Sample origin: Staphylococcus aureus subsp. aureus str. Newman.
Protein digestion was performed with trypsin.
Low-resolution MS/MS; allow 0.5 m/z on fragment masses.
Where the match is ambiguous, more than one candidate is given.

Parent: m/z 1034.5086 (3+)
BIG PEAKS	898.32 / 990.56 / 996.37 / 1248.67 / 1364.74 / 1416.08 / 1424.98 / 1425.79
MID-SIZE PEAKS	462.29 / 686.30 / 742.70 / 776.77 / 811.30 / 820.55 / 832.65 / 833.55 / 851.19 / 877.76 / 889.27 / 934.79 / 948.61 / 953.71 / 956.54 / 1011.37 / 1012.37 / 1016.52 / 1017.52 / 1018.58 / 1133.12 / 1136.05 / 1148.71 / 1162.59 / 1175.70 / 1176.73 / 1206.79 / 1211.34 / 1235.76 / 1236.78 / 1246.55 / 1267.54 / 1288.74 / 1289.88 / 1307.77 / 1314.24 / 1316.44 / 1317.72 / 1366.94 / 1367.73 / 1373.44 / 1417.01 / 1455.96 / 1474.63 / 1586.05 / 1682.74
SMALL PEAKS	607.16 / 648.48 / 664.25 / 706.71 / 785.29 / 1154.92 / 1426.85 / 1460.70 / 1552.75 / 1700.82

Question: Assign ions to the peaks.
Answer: 607.16 (b6), 664.25 (b7), 686.30 (b13++), 820.55 (y7), 832.65 (y22+++), 851.19 (b16++), 898.32 (b17-H2O++), 953.71 (y25+++), 996.37 (y27+++), 1175.70 (y10), 1176.73 (y10 isotope), 1267.54 (b23++), 1288.74 (y11), 1289.88 (y11 isotope), 1316.44 (y23++), 1317.72 (b24++), 1373.44 (y24++), 1416.08 (b26-H2O++ or b26-NH3++), 1424.98 (b26++), 1474.63 (b27++), 1682.74 (b16-H2O), 1700.82 (b16)

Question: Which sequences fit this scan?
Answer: DGAINK[Label:13C(6)15N(2)]GDYNNSNVDDLINQLNHTVDVK[Label:13C(6)15N(2)]
Reliability: 99%

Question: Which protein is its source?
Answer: ABC transporter, substrate-binding protein (NWMN_0173, A0A0H3KDN6), residues 408 to 435.